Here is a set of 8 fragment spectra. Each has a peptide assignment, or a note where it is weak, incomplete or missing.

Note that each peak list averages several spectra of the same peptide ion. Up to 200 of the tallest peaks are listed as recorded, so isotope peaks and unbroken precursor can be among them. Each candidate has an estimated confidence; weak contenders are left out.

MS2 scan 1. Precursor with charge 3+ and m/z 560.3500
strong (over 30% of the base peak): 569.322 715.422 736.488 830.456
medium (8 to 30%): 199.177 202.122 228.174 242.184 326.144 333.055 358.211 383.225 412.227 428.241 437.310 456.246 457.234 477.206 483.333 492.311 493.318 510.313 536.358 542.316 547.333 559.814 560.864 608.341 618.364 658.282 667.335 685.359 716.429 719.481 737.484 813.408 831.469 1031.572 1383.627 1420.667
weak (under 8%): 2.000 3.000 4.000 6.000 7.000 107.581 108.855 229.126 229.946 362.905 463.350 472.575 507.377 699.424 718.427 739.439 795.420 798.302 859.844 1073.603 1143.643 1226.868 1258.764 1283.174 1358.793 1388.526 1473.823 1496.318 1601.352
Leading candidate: ILPVLLSLDPASSIIK - 90%
Molecular formula: C79H139N17O22
Labelled peaks:
199.177 a2
242.184 y2-H2O
358.211 y7^2+
510.313 internal PVLLS
536.358 b5
547.333 y5
569.322 internal PASSII
618.364 y6
715.422 y7
716.429 y7 13C
718.427 y14-NH3^2+
736.488 b7
737.484 b7 13C
813.408 y8-NH3
830.456 y8
831.469 y8 13C
1143.643 y11

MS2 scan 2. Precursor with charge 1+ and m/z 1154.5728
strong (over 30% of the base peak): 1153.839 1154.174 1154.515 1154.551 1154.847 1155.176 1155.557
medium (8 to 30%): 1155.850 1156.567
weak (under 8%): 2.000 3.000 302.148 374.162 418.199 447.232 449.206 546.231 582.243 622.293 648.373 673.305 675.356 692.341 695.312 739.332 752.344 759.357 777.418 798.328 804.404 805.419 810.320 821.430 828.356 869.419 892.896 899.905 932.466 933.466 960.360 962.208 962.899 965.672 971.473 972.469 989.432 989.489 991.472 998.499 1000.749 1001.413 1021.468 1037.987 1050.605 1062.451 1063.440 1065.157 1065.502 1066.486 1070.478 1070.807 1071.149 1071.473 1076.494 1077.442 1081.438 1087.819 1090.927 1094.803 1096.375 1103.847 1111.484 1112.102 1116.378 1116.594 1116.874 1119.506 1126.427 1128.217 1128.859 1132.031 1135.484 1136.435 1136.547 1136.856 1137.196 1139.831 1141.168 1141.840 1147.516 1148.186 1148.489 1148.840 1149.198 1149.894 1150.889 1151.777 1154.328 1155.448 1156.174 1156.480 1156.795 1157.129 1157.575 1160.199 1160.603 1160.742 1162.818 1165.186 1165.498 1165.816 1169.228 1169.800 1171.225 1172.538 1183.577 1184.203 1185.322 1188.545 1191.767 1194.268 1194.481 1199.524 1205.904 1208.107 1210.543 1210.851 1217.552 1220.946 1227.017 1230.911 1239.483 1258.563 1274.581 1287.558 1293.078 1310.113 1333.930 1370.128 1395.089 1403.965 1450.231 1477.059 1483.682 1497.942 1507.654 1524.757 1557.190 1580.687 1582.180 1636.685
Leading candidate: LGDYLIEQGF - 90%
Molecular formula: C54H79N11O17
Labelled peaks:
449.206 b4
675.356 b6
804.404 b7
805.419 b7 13C
869.419 y7
932.466 b8
933.466 b8 13C
971.473 b9-H2O
972.469 b9-NH3
989.489 b9
1136.547 p-H2O
1154.551 p

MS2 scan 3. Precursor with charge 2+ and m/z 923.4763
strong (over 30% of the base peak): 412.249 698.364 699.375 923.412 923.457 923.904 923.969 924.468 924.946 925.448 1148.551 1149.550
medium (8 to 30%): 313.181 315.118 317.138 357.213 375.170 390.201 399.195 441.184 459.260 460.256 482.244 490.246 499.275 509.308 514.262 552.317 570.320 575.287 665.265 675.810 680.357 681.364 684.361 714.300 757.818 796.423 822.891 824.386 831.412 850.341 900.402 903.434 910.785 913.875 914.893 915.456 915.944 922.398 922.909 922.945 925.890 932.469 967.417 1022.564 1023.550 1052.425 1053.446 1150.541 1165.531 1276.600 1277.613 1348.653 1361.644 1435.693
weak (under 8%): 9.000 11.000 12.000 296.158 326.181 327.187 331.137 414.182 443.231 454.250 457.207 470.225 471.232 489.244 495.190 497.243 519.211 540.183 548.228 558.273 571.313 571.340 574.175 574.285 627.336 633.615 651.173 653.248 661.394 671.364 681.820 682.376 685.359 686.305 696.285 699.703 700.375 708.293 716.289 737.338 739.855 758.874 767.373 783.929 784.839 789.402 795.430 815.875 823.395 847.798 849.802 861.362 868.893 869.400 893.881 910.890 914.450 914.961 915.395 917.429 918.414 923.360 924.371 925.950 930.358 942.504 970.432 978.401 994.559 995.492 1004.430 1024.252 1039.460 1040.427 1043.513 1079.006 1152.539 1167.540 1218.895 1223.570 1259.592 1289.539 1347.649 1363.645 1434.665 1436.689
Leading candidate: LAQVSAQPGGLSYN[Deamidated]NIGR - 75%; alternatively LAQVSAQPGGLSYNN[Deamidated]IGR - 20%
Localization is not certain.
Labelled peaks (first sequence):
296.158 b3-NH3
313.181 b3
412.249 b4
459.260 y4
482.244 b5-NH3
489.244 y9-NH3^2+
499.275 b5
552.317 b6-H2O
570.320 b6
571.313 b6 13C
574.285 y5
680.357 b7-H2O
681.364 b7-NH3
682.376 b7-NH3 13C
698.364 b7
699.375 b7 13C
700.375 b7 13C2
737.338 y6
758.874 y15-NH3^2+
767.373 y15^2+
795.430 b8
822.891 y16-NH3^2+
823.395 y16-NH3^2+ 13C
824.386 y7
831.412 y16^2+
914.450 p-H2O^2+
914.961 p-H2O^2+ 13C
923.457 p^2+
923.969 p^2+ 13C
924.468 p^2+ 13C2
994.559 a11
1022.564 b11
1023.550 b11 13C
1148.551 y11
1149.550 y11 13C
1150.541 y11 13C2
1259.592 y12-NH3
1276.600 y12
1277.613 y12 13C
1347.649 y13
1434.665 y14

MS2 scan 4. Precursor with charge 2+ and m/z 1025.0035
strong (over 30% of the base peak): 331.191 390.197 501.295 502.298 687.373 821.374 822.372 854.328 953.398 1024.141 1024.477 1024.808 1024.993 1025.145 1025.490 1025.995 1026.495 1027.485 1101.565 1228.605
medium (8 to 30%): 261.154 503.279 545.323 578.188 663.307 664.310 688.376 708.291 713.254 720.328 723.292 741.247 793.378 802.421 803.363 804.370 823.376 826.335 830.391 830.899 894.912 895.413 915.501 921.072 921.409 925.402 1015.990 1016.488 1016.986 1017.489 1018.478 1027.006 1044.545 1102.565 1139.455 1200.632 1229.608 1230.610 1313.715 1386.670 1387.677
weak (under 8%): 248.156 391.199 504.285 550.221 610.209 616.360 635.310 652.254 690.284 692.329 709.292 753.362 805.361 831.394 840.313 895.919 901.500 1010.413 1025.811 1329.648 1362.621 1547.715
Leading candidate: IFELC[Carbamidomethyl]GTPDDTIWPGVTK - 99%
Molecular formula: C93H141N21O29S
Labelled peaks:
248.156 y2
261.154 b2
390.197 b3
391.199 b3 13C
501.295 y5
502.298 y5 13C
503.279 b4
504.285 b4 13C
550.221 internal FELC[Carbamidomethyl]
635.310 a5
663.307 b5
664.310 b5 13C
687.373 y6
688.376 y6 13C
692.329 a6
720.328 b6
793.378 a7
803.363 b7-H2O
804.370 b7-H2O 13C
805.361 b7-H2O 13C2
821.374 b7
822.372 b7 13C
823.376 b7 13C2
830.391 y15^2+
830.899 y15^2+ 13C
831.394 y15^2+ 13C2
894.912 y16^2+
895.413 y16^2+ 13C
895.919 y16^2+ 13C2
901.500 y8
1015.990 p-H2O^2+
1016.488 p-H2O^2+ 13C
1016.986 p-H2O^2+ 13C2
1017.489 p-H2O^2+ 13C3
1024.993 p^2+
1025.490 p^2+ 13C
1025.995 p^2+ 13C2
1026.495 p^2+ 13C3
1228.605 y11
1229.608 y11 13C
1230.610 y11 13C2
1329.648 y12
1386.670 y13
1387.677 y13 13C

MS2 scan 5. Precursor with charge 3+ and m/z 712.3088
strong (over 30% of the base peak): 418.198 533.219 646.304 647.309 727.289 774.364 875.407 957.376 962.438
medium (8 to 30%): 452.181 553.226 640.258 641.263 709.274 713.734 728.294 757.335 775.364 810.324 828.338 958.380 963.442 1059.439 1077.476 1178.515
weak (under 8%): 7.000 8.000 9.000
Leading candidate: HDAQTSSTETDSTQIDGDAR - 99%
Molecular formula: C82H131N27O40
Labelled peaks:
418.198 y4
452.181 b4
533.219 y5
553.226 b5
640.258 b6
641.263 b6 13C
646.304 y6
647.309 y6 13C
709.274 b7-H2O
727.289 b7
728.294 b7 13C
757.335 y7-NH3
774.364 y7
775.364 y7 13C
810.324 b8-H2O
828.338 b8
875.407 y8
957.376 b9
958.380 b9 13C
962.438 y9
963.442 y9 13C
1178.515 y11

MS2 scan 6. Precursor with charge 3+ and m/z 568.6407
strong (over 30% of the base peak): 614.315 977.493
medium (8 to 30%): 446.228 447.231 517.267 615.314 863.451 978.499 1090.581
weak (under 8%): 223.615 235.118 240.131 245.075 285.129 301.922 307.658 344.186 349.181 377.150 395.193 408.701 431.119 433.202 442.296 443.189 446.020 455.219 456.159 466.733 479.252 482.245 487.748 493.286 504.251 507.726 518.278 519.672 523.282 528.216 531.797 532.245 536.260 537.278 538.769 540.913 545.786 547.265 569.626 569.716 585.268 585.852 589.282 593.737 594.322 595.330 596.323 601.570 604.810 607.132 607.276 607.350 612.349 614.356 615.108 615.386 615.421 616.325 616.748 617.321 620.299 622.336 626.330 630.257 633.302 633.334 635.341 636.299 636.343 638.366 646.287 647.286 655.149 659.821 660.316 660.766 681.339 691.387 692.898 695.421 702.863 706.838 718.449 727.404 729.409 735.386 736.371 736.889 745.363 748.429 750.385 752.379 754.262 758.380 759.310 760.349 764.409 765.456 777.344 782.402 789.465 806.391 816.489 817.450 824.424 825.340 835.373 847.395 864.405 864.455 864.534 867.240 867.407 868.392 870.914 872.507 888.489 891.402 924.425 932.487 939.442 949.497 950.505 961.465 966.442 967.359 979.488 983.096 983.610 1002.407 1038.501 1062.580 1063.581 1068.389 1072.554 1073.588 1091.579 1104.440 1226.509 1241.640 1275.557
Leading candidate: IEVHGVLDNLPAPSSR - 99%
Molecular formula: C74H122N22O24
Labelled peaks:
223.615 y4^2+
240.131 b4^2+
307.658 y6^2+
349.181 y3
446.228 y4
447.231 y4 13C
479.252 b4
517.267 y5
518.278 b5-H2O
537.278 b10-NH3^2+
545.786 b10^2+
594.322 b11^2+
604.810 y12-NH3^2+
607.350 a6
614.315 y6
615.314 y6 13C
616.325 y6 13C2
617.321 b6-H2O
635.341 b6
636.343 b6 13C
727.404 y7
748.429 b7
824.424 y8-NH3
863.451 b8
864.455 b8 13C
939.442 y9-NH3
949.497 a9
950.505 a9 13C
977.493 b9
978.499 b9 13C
979.488 b9 13C2
1062.580 a10
1072.554 b10-H2O
1090.581 b10
1091.579 b10 13C
1241.640 b12-NH3

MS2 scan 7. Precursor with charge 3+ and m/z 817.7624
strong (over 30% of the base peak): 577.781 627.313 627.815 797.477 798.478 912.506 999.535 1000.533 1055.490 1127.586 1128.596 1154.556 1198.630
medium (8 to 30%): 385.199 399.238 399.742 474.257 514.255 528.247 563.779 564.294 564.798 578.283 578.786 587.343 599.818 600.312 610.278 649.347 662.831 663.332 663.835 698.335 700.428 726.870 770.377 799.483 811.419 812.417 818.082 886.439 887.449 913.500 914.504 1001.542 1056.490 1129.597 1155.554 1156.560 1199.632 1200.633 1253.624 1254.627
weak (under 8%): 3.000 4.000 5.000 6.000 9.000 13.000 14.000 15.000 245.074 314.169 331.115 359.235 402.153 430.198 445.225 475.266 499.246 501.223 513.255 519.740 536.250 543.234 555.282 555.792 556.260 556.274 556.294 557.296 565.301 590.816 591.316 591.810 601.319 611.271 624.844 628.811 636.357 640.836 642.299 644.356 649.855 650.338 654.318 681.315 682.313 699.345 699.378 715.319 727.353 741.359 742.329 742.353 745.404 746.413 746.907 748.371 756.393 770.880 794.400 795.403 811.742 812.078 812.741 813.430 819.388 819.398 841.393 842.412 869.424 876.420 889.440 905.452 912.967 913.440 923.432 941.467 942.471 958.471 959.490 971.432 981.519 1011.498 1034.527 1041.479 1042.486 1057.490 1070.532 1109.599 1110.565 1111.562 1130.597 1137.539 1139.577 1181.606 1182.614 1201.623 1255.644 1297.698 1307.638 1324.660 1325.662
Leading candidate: LAEAQNALEN[Deamidated]VVAQSDPLLDALR - 85%; alternatively LAEAQN[Deamidated]ALENVVAQSDPLLDALR - 10%
Localization is not certain.
Molecular formula: C105H175N29O38
Labelled peaks (first sequence):
245.074 internal EN[Deamidated]
314.169 b3
331.115 internal QSD
359.235 y3
385.199 b4
399.238 y7^2+
399.742 y7^2+ 13C
402.153 internal AQSD
474.257 y4
475.266 y4 13C
513.255 b5
555.282 y10-H2O^2+
555.792 y10-NH3^2+
556.294 y10-NH3^2+ 13C
564.294 y10^2+
564.798 y10^2+ 13C
565.301 y10^2+ 13C2
587.343 y5
590.816 y11-H2O^2+
591.316 y11-NH3^2+
591.810 y11-NH3^2+ 13C
599.818 y11^2+
600.312 y11^2+ 13C
610.278 b6-NH3
611.271 b6-NH3 13C
627.313 b6
640.836 y12-NH3^2+
649.347 y12^2+
649.855 y12^2+ 13C
681.315 b7-NH3
682.313 b7-NH3 13C
698.335 b7
699.345 b7 13C
700.428 y6
756.393 y14^2+
794.400 b8-NH3
795.403 b8-NH3 13C
797.477 y7
798.478 y7 13C
799.483 y7 13C2
811.419 b8
811.742 p-H2O^3+
812.078 p-H2O^3+ 13C
812.417 y15-NH3^2+
912.506 y8
912.967 y17^2+
913.500 y8 13C
914.504 y8 13C2
923.432 b9-NH3
981.519 y9-H2O
999.535 y9
1000.533 y9 13C
1001.542 y9 13C2
1055.490 b10
1056.490 b10 13C
1057.490 b10 13C2
1109.599 y10-H2O
1110.565 y10-NH3
1111.562 y10-NH3 13C
1127.586 y10
1128.596 y10 13C
1129.597 y10 13C2
1130.597 y10 13C3
1137.539 b11-NH3
1154.556 b11
1155.554 b11 13C
1156.560 b11 13C2
1181.606 y11-NH3
1182.614 y11-NH3 13C
1198.630 y11
1199.632 y11 13C
1200.633 y11 13C2
1201.623 y11 13C3
1253.624 b12
1254.627 b12 13C
1255.644 b12 13C2
1297.698 y12
1307.638 b13-NH3
1324.660 b13
1325.662 b13 13C

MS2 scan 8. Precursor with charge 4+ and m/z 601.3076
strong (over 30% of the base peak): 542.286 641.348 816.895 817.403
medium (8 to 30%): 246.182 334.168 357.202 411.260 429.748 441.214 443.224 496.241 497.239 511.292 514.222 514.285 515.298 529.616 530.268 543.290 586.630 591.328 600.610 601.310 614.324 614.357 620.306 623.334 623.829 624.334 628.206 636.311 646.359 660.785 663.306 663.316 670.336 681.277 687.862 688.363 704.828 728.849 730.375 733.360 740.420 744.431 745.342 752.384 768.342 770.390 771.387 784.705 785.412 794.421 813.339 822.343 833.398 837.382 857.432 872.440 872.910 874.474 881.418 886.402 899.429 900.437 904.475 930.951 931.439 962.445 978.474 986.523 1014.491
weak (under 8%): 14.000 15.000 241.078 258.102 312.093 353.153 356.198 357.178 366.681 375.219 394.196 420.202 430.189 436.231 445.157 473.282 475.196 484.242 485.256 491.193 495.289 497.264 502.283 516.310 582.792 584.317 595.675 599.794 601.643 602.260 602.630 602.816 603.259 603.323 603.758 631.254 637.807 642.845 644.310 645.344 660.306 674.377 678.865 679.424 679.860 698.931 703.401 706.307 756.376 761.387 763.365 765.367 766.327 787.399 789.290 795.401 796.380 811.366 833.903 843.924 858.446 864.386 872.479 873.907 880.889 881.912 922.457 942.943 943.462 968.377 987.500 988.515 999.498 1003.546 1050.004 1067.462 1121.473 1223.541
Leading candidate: KGAGEVVEEEEELVFRPEEVK - 99%
Molecular formula: C105H168N26O38
Labelled peaks:
246.182 y2
258.102 internal AGE
357.178 internal AGEV
357.202 y3-H2O
375.219 y3
441.214 b9-H2O^2+
443.224 b5
502.283 y8^2+
514.285 a6
530.268 internal FRPE
542.286 b6
543.290 b6 13C
614.324 y10-H2O^2+
623.334 y10^2+
641.348 b7
678.865 y11-H2O^2+
687.862 y11^2+
752.384 y12^2+
770.390 b8
771.387 b8 13C
816.895 y13^2+
817.403 y13^2+ 13C
872.440 y14-H2O^2+
872.910 y14-NH3^2+
881.418 y14^2+
881.912 y14^2+ 13C
899.429 b9
900.437 b9 13C
904.475 y7
922.457 y15-NH3^2+
930.951 y15^2+
986.523 y8-NH3
1003.546 y8
1014.491 b18^2+

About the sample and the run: Species of origin: Zea mays. Fragmentation = CID.